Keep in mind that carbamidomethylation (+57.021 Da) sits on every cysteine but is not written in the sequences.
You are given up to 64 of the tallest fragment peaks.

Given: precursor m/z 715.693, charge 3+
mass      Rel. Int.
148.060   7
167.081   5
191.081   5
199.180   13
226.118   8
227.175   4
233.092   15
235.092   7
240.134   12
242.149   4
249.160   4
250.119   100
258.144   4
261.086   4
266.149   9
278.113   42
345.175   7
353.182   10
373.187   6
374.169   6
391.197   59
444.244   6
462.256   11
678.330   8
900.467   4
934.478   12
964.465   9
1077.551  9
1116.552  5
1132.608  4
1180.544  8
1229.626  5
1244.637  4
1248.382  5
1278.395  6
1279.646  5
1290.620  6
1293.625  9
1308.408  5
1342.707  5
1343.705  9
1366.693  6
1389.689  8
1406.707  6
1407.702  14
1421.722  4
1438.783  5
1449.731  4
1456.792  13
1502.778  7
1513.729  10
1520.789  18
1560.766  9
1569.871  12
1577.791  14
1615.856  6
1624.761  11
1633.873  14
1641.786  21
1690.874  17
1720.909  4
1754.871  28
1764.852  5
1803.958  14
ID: NYLIQM[Oxidation]ARYGQLSEKVSE (99%)
Modified residues: oxidation on M6
Protein match: Programmed cell death protein 5 (PDCD5, O14737)
Protein positions: 72-89
Organism: Homo sapiens
Observed mass: 2144.057 Da
Residues whose order the peaks leave open: N1-Y2, A7-L12, S13-E14, K15-V16
Peak labels:
a(2)	250.12
b(3)	391.20
b(2)	278.11
y(15)	1754.87
y(14)	1641.79
y(15)-CH4SO	1690.87
y(16)-CH4SO	1803.96
y(14)-CH4SO	1577.79
internal LI-CO	199.18
y(16)++	934.48
internal EK-H2O	240.13
y(14)-NH3	1624.76
y(4)	462.26
y(13)	1513.73
y(6)	678.33
y(1)	148.06
y(2)	235.09
internal SEK	345.18
y(4)-H2O	444.24
b(3)-NH3	374.17
b(3)-H2O	373.19
y(12)	1366.69
internal IQ	242.15
internal EK	258.14
internal LI	227.18
b(2)-NH3	261.09
b(12)-H2O	1449.73

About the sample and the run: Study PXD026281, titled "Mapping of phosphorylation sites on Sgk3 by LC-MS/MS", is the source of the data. Sample source (organism): Homo sapiens. Sample conditions: strain: HEK 293T cells (expression host); material: purified recombinant Sgk3 protein; extract: GluC digest. The peptides come from proteins digested with Glu-C. The mass spectrometer used for acquisition was Q Exactive. Where isotope peaks gave a fragment's charge, it was converted to its singly charged m/z.